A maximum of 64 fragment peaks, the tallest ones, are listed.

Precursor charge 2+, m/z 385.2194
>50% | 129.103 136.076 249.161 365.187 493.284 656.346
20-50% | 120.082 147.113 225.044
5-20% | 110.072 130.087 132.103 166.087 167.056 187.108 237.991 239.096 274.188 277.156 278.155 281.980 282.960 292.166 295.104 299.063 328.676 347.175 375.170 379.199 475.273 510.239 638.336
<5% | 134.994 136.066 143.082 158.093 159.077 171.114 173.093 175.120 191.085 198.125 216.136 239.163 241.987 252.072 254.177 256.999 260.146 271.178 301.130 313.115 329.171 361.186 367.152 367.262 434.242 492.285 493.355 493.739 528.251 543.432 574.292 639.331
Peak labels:
| m/z | ion |
|---|---|
| 147.11 | y1 +K |
| 278.16 | y2 +M |
| 365.19 | y3 +S |
| 493.28 | y4 +K |
| 656.35 | y5 +Y |
| 328.68 | y5^2+ |
| 277.16 | b2 +LY |
| 492.29 | b4 +KS |
| 129.10 | y1-H2O |
| 130.09 | y1-NH3 |
| 260.15 | y2-H2O |
| 347.18 | y3-H2O |
| 475.27 | y4-H2O |
| 638.34 | y5-H2O |
| 249.16 | a2 |
| 198.13 | int. KS-H2O |
| 216.14 | int. KS |
| 292.17 | int. YK |
| 361.19 | int. YKS-H2O |
| 379.20 | int. YKS |
| 510.24 | int. YKSM |
| 136.08 | imm. Y |
Call: LYKSMK [confident, 99%]
Mods: none | Calculated monoisotopic mass: 768.4204 Da | Mass error: +5.0 ppm | Explained intensity: 71% | Bond coverage: 5 of 5 | Neutral mass: 768.424 Da | Order not fixed by the main ion series: none

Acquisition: The sample was prepared from Homo sapiens. enzyme=trypsin. Fragmentation by HCD.